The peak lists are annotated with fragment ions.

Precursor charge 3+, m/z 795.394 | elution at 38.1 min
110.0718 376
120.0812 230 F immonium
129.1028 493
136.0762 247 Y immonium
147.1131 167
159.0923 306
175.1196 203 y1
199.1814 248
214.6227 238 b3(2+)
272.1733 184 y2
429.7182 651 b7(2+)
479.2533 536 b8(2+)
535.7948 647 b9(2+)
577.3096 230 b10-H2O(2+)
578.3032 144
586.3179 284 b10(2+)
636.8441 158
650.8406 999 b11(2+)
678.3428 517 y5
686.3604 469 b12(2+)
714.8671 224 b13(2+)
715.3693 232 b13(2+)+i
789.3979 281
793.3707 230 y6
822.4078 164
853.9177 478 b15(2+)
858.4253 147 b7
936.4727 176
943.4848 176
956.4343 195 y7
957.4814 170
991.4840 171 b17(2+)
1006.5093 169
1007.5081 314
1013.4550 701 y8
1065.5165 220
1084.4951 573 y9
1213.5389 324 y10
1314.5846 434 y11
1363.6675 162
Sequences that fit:
#1 RRDVMAEVLTEAGYDFQMPR: confident, 99%
Mods: none; Elemental formula: C102H162N30O32S2; Theoretical neutral mass: 2383.1413 Da; Backbone bonds with an ion: 13 of 19; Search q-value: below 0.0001; Precursor neutral mass: 2383.160 Da; Order not fixed by the main ion series: R1-D3, V4-E7, F16-Q17

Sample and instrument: Species in the dataset: Nitratidesulfovibrio vulgaris str. Hildenborough and Methanococcus maripaludis S2. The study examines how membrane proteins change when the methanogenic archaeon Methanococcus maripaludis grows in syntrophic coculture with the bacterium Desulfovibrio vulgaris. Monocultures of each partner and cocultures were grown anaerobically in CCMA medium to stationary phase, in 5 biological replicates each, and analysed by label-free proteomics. The sample: material: whole cells; medium: CCMA medium, anaerobic, 37 °C; time: stationary phase. Proteins were cut into peptides with trypsin. Instrument and fragmentation method: Orbitrap Exploris 480, HCD.